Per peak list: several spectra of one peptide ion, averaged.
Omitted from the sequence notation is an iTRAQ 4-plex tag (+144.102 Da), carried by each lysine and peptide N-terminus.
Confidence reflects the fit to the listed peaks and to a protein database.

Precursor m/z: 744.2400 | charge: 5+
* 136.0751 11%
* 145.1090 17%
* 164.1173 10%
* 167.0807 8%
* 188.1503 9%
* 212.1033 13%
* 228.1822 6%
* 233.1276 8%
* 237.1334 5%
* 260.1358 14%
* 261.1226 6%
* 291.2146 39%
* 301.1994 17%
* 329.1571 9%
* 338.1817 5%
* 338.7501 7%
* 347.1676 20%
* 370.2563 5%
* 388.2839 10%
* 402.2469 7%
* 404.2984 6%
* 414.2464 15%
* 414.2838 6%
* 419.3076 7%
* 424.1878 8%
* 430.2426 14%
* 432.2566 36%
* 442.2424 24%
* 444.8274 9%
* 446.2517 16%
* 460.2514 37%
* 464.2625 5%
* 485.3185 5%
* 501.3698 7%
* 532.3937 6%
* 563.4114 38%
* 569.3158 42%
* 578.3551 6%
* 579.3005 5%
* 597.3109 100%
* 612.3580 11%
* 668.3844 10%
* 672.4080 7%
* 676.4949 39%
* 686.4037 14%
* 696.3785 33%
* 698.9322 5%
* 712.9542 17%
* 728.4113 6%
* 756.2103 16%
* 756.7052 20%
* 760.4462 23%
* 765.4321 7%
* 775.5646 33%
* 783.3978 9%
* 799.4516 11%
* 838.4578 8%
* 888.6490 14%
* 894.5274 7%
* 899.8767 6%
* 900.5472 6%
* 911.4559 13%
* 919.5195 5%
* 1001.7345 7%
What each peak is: 136.0751 Y immonium, 145.1090 cleaved tag, 212.1033 int. PN, 233.1276 int. PY-28, 237.1334 int. HV, 260.1358 b1, 261.1226 int. PY, 291.2146 y1, 329.1571 b2-18, 338.1817 int. SIH, 338.7501 y3^2+, 347.1676 b2, 370.2563 int. KP, 388.2839 y4^2+, 424.1878 int. PYY, 432.2566 a3, 442.2424 b3-18, 444.8274 y5^2+, 460.2514 b3, 501.3698 y6^2+, 563.4114 y2, 569.3158 a4, 579.3005 b4-18, 597.3109 b4, 612.3580 int. KPQN, 668.3844 a5, 676.4949 y3, 696.3785 b5, 712.9542 y9^2+, 728.4113 b10^2+, 760.4462 int. PNIYK, 775.5646 y4, 838.4578 int. PQNKPE, 888.6490 y5, 899.8767 y17^3+, 1001.7345 y6
What it could be:
* DSIHVPNIYKPQNKPEPYYLIVLKK (0.99)
Elemental formula: C162[13C]15H282N39[15N]5O42; Taxon: Plasmodium falciparum

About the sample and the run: The origin of the sample is Plasmodium falciparum. Fragmentation mode: HCD.